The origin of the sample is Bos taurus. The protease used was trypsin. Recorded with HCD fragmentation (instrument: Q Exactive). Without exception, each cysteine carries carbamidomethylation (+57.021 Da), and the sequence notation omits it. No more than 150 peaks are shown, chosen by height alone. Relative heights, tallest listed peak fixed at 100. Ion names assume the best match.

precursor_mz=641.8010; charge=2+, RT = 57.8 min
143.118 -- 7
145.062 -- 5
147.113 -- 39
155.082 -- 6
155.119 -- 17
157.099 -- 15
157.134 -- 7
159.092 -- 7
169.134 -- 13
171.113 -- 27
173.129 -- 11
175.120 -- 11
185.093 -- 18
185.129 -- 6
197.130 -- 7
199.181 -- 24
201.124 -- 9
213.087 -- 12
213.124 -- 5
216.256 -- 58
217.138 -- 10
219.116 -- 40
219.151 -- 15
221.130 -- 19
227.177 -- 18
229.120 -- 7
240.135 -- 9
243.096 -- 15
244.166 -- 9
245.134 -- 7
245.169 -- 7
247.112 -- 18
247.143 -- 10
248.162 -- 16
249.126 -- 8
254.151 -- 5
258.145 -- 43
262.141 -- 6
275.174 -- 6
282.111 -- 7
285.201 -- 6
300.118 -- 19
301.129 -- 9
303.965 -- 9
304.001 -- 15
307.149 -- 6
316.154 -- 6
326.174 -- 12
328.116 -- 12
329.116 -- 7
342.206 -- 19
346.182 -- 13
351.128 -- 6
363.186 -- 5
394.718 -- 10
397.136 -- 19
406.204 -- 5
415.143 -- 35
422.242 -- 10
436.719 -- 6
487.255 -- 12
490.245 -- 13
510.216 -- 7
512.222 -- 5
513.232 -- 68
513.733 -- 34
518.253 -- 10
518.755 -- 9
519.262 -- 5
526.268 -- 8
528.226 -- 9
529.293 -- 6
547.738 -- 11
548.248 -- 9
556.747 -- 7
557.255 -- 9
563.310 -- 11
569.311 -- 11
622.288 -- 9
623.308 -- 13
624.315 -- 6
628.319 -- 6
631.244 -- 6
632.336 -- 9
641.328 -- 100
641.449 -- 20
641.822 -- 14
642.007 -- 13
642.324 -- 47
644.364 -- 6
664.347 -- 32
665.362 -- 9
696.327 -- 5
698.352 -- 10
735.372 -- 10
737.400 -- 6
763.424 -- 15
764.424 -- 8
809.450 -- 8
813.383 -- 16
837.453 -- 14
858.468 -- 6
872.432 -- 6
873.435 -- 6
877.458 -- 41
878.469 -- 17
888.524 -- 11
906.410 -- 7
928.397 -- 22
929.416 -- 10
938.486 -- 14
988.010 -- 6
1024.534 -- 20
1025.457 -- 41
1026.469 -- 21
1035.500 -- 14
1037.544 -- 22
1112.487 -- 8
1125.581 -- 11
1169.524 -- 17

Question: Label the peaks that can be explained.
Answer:
147.113,y1 +K
275.174,y2 +Q
422.242,y3 +F
569.311,y4 +F
698.352,y5 +E
813.383,y6 +D
928.397,y7 +D
1025.457,y8 +P
513.232,y8++
1112.487,y9 +S
556.747,y9++
1169.524,y10 +G
171.113,b2 +LG
258.145,b3 +S
547.738,y9-H2O++
240.135,b3-H2O
143.118,a2
282.111,int(SPD-H2O)
300.118,int(SPD)
328.116,int(PDD)
415.143,int(SPDD)
513.733,y8++ isotope
1026.469,y8 isotope

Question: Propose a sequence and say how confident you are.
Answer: LGSPDDEFFQK
ID confidence: firm, 99%

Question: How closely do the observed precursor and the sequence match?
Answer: The expected m/z is 641.8011, making the error -0.2 ppm.

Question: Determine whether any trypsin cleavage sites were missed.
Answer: None.

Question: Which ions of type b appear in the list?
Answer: b2 and b3.